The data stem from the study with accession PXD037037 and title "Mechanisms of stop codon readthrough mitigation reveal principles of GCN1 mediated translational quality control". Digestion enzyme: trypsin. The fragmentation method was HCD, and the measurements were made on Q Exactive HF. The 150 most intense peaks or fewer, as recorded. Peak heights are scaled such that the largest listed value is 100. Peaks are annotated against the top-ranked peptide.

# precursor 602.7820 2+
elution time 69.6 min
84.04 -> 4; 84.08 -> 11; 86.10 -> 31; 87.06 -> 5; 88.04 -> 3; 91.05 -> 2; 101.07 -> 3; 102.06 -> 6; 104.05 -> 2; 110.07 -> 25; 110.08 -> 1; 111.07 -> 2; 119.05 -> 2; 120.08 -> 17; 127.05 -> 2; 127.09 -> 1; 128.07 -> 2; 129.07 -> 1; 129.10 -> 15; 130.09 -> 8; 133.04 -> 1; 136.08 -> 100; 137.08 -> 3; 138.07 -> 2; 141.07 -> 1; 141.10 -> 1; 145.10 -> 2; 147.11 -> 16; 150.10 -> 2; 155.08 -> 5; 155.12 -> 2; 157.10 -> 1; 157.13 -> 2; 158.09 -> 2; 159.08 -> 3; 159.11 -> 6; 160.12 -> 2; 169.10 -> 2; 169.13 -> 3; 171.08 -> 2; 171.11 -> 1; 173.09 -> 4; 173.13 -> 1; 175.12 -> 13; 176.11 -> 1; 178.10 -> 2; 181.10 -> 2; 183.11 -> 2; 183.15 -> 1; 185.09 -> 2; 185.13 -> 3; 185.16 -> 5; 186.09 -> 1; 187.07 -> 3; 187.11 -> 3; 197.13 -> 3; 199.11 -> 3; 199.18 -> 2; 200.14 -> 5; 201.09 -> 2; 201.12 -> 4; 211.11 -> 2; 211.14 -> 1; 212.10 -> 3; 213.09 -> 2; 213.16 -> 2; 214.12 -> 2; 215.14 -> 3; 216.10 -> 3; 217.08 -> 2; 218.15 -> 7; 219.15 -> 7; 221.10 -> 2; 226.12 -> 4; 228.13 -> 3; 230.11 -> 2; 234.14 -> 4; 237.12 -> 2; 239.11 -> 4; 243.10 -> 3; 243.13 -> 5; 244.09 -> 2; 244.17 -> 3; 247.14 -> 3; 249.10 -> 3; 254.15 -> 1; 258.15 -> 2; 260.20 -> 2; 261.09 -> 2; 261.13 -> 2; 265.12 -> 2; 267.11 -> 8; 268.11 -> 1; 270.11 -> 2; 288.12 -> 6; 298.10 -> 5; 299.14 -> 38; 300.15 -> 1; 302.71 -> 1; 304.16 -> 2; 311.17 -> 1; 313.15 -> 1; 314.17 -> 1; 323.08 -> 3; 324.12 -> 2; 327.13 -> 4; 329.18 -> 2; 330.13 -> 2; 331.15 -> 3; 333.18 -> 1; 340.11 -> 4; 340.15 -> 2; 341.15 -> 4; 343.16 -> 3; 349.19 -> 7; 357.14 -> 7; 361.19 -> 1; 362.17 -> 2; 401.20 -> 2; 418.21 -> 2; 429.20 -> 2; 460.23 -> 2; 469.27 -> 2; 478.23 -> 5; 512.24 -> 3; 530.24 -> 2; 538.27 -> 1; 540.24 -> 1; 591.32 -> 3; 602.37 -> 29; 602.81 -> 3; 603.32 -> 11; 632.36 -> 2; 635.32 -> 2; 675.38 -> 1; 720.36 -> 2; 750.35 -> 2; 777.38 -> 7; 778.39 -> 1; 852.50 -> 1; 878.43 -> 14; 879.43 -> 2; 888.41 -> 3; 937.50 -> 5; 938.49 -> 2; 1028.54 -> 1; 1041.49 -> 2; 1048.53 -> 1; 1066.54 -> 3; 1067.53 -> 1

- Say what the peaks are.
  84.04: immonium E-H2O
84.08: immonium K-NH3
86.10: immonium L/I
102.06: immonium E
104.05: immonium M
129.10: y1-H2O
130.09: y1-NH3
136.08: immonium Y
137.08: immonium Y M+1
141.07: int. TG-H2O
147.11: y1
159.08: int. TG
187.07: int. GE
200.14: y2-H2O
201.12: y2-NH3
215.14: int. EI-CO
218.15: y2
237.12: int. YT-CO
243.13: int. EI
261.09: int. EM
265.12: int. YT
270.11: int. TGE-H2O
288.12: int. TGE
299.14: a2
327.13: b2
349.19: y3
401.20: int. TGEI
429.20: int. GEIE
460.23: y4-H2O
478.23: y4
512.24: y9-H2O++
591.32: y5
720.36: y6
777.38: y7
778.39: y7 M+1
878.43: y8
879.43: y8 M+1
1041.49: y9

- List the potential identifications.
  YYTGEIEMAK
Conf.: very strong, 99%

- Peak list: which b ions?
  b2.

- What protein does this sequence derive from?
  Protein containing ALS2cr12 (ALS2CR12) signature (pals-14, G5ED04, Caenorhabditis elegans), residues 238 to 247.